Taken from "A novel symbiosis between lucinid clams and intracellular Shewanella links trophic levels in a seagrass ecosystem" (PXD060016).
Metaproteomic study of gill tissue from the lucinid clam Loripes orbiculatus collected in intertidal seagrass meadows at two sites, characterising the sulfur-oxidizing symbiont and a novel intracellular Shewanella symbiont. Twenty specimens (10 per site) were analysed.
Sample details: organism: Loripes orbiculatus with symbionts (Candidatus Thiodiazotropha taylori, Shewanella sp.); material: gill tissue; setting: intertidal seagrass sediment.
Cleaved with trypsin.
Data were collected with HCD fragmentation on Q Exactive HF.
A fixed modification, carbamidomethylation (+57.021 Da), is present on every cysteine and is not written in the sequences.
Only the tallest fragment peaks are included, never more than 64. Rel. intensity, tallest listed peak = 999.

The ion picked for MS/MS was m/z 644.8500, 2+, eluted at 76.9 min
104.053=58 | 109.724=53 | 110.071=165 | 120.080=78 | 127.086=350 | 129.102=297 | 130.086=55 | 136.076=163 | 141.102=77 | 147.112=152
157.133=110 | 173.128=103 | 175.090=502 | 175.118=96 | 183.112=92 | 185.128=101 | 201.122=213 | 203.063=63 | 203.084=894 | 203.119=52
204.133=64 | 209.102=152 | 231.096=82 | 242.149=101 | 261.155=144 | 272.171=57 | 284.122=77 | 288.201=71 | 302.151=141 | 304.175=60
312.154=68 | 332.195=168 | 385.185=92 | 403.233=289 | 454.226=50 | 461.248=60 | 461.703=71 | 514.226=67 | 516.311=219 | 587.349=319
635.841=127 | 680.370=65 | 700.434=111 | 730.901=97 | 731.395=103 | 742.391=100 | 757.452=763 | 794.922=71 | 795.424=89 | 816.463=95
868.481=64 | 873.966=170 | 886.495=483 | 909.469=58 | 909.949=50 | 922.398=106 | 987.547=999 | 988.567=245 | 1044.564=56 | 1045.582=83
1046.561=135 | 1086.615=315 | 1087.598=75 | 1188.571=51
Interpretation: AMVTEGLAIAAGGK
Certainty: secure, 99%
Modifications: none | Calculated mass: 1287.6857 Da | Precursor error: -0.2 ppm | Backbone bonds with an ion: 11 of 13 | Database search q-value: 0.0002 | From protein: Pilin (JAZ07_23190, A0A9E4N865) | Observed mass: 1287.685 Da | Order not shown by the fragments: A1-M2, I9-A10
Fragment matches: 104.05: imm(M), 129.10: y1-H2O, 130.09: y1-NH3, 147.11: y1, 157.13: int LA-CO, 173.13: int VT-CO, 175.09: a2, 183.11: int VT-H2O, 185.13: int LA, 201.12: int VT, 203.08: b2, 204.13: y2, 231.10: int TE, 242.15: int GLA, 261.16: y3, 302.15: b3, 332.20: y4, 385.19: b4-H2O, 514.23: b5-H2O, 516.31: y6, 587.35: y7, 635.84: prec-H2O²⁺, 700.43: y8, 757.45: y9, 868.48: y10-H2O, 886.50: y10, 987.55: y11, 1086.62: y12